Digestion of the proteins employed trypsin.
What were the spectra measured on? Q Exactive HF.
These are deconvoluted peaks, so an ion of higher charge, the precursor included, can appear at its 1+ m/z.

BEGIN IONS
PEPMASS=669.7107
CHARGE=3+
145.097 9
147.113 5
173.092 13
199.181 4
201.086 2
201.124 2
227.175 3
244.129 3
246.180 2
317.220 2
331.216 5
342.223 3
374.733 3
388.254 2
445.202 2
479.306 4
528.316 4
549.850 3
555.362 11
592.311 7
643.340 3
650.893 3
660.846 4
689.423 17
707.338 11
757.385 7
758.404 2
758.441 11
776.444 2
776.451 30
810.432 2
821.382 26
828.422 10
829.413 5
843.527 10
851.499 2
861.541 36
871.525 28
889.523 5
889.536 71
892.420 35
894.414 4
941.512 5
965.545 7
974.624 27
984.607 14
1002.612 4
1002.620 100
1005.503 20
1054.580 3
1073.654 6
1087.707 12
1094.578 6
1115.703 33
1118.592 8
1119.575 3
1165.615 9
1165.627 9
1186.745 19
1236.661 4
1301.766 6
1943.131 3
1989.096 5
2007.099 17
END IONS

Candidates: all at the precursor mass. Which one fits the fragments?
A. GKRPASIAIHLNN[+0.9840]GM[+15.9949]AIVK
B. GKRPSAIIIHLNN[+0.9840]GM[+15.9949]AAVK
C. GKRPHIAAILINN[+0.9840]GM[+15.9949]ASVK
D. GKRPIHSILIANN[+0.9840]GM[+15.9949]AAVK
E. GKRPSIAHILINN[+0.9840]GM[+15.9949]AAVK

Chosen: D (GKRPIHSILIANN[+0.9840]GM[+15.9949]AAVK).

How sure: 0.99
Fragment assignments:
b9: 1002.620
b8: 889.536
a8: 861.541
y9: 892.420
b10: 1115.703
b7: 776.451
b8-H2O: 871.525
a9: 974.624
y8: 821.382
y10: 1005.503
b11: 1186.745
b6: 689.423
b9-H2O: 984.607
a10: 1087.707
y7: 707.338
b7-H2O: 758.441
y9-CH4SO: 828.422
y11: 1118.592
y8-CH4SO: 757.385
y6: 592.311
y1: 147.113
internal-IL-CO: 199.181
y6-CH4SO: 528.316
b12++: 650.893
y7-CH4SO: 643.340
b3: 342.223
internal-IL: 227.175
b10-NH3++: 549.850
y2: 246.180
b15++: 810.432
y3: 317.220
y4: 388.254
internal-SI: 201.124